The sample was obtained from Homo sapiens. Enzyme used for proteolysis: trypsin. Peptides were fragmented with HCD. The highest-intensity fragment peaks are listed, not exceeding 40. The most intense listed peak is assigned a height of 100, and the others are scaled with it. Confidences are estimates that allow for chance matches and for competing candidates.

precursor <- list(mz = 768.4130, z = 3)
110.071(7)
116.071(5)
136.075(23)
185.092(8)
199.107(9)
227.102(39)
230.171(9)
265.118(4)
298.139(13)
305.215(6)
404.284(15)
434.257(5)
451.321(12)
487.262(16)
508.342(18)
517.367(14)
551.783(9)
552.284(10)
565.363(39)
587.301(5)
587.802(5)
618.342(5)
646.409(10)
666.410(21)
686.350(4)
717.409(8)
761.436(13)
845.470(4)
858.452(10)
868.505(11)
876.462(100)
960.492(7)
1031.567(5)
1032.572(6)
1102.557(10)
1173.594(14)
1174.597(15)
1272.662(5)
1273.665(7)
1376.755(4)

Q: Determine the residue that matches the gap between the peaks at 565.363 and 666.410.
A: Gap 101.047: threonine (T), residue mass 101.048.

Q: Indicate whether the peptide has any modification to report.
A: Yes, list a TMTpro tag on the N-terminus and a TMTpro tag on K16.

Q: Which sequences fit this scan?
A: [+304.2071]-VIEDDPEAVYTTTGGK[+304.2071]
Certainty: firm

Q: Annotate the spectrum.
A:
immonium Y	136.08
internal PE-CO	199.11
internal PE	227.10
internal YT	265.12
internal PEA	298.14
tag ion	305.22
b1	404.28
y1	451.32
y2	508.34
b2	517.37
y3	565.36
b3	646.41
y4	666.41
b4	761.44
b5-H2O	858.45
y6	868.51
b5	876.46
y7	1031.57
y7 isotope	1032.57
b7	1102.56
b8	1173.59
b8 isotope	1174.60
b9	1272.66
b9 isotope	1273.67

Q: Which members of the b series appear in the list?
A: b1, b2, b3, b4, b5, b7, b8 and b9.

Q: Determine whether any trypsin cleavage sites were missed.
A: The peptide contains none.

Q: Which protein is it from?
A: Ephrin type-A receptor 7 (EPHA7, Q15375), residues 782 to 797.